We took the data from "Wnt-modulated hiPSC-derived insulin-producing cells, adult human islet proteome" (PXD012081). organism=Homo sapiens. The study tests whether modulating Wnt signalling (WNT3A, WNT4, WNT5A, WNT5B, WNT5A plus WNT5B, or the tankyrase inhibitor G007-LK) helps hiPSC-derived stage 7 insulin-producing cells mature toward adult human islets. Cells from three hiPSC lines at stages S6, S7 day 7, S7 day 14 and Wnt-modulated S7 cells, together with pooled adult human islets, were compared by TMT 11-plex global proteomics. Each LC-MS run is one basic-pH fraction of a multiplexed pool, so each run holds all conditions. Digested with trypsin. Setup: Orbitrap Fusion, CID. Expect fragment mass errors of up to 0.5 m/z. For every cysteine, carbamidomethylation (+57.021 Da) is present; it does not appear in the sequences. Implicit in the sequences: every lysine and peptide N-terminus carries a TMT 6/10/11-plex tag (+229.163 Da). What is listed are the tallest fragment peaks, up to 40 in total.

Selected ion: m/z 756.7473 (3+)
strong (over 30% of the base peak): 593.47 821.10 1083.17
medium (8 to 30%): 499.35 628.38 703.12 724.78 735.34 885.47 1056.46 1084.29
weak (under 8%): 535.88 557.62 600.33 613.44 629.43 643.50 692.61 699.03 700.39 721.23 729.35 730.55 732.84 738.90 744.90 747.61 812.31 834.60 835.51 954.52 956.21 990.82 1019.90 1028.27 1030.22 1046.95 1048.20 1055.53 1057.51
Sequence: LQELKDPNEDEPNIR
Confidence in the match: 0.99
Mods: only the fixed ones
Formula: C92[13C]8H164N24[15N]2O33
Precursor mass error: +1.7 ppm
From protein: Differentially expressed in FDCP 8 homolog (DEF8, Q6ZN54)
Location: 181-195
Measured neutral mass: 2267.220 Da
Identified fragments:
b6^2	593.47
b10^2	821.10
y9	1083.17
y5	628.38
b11^2	885.47
y9 iso1	1084.29
y4	499.35
y5 iso1	629.43
b8^2	699.03